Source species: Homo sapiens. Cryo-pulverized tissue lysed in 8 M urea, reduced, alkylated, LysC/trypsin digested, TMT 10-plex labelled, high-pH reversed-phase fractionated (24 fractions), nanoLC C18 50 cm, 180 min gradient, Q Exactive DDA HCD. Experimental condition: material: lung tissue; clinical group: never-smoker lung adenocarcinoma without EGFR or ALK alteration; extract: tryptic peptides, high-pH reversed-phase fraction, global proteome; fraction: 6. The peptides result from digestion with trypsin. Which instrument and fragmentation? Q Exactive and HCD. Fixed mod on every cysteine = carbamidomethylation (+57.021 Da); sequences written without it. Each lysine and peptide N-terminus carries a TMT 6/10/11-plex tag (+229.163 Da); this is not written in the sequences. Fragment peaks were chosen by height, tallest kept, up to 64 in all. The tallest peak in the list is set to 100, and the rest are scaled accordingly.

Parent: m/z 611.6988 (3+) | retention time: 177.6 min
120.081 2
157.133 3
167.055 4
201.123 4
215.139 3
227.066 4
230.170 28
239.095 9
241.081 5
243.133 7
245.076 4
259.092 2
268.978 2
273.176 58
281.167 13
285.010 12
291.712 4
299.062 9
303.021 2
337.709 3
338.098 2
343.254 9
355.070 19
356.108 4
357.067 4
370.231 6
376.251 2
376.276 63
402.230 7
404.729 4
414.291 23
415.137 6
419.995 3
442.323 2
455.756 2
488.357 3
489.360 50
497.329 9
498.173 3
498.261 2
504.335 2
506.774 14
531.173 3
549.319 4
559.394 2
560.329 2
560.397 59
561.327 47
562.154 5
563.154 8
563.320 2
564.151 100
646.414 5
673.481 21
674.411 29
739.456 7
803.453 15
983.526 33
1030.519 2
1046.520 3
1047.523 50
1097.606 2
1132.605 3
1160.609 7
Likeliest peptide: LAM[Oxidation]LEEDLLALK [high]
Modifications: oxidation on M3 | Theoretical neutral mass: 1832.0735 Da | Precursor error: +0.6 ppm | Matched intensity: 59% | Bond coverage: 10 of 11 | Protein: 3-hydroxyisobutyryl-CoA hydrolase, mitochondrial (HIBCH, Q6NVY1) | Protein positions: 222-233 | Precursor neutral mass: 1832.075 Da
Fragment ions: 215.14 -> int. LE-28, 227.07 -> int. ED-18, 230.17 -> tag ion, 241.08 -> int. EE-18, 243.13 -> int. LE, 245.08 -> int. ED, 259.09 -> int. EE, 343.25 -> b1, 376.28 -> y1, 414.29 -> b2, 489.36 -> y2, 497.33 -> b3-64, 560.40 -> y3, 561.33 -> b3, 646.41 -> a4, 673.48 -> y4, 674.41 -> b4, 739.46 -> b5-64, 803.45 -> b5, 983.53 -> b7-64, 1047.52 -> b7, 1132.61 -> a8, 1160.61 -> b8